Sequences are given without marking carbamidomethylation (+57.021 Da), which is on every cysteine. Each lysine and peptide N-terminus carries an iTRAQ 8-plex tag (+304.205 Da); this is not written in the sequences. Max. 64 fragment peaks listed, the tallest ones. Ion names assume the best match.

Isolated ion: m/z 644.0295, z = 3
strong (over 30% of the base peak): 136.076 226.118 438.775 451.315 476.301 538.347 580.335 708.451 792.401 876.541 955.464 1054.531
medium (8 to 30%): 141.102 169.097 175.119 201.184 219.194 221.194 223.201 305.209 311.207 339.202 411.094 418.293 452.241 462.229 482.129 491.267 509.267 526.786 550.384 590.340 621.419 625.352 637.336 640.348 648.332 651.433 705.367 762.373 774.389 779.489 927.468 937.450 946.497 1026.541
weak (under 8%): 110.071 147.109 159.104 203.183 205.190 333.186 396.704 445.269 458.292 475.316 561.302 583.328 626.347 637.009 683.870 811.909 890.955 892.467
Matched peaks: 451.315 (y1 +K), 538.347 (y2 +S), 651.433 (y3 +L), 708.451 (y4 +G), 779.489 (y5 +A), 876.541 (y6 +P), 438.775 (y6^2), 418.293 (b1 +L), 475.316 (b2 +G), 590.340 (b3 +D), 705.367 (b4 +N[Deamidated]), 792.401 (b5 +S), 955.464 (b6 +Y), 1054.531 (b7 +V), 774.389 (b5-H2O), 937.450 (b6-H2O), 927.468 (a6), 1026.541 (a7), 141.102 (PA-CO internal), 169.097 (PA internal), 226.118 (PAG internal), 339.202 (PAGL internal), 136.076 (Imm-Y), 305.209 (intact tag)
Interpretation: LGDN[Deamidated]SYVPAGLSK, probability 0.99
Error: -0.1 ppm
Explained intensity: 65%
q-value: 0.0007
Protein: Uncharacterized protein (PHATR_46917, B5Y470)
Location: 64-76
Organism: Phaeodactylum tricornutum
Precursor neutral mass: 1929.067 Da
Residues the ladder does not order: none

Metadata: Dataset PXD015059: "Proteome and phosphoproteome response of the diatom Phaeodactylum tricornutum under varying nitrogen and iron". The analysed material came from Phaeodactylum tricornutum. Digest: trypsin. These spectra were measured on LTQ Orbitrap Velos.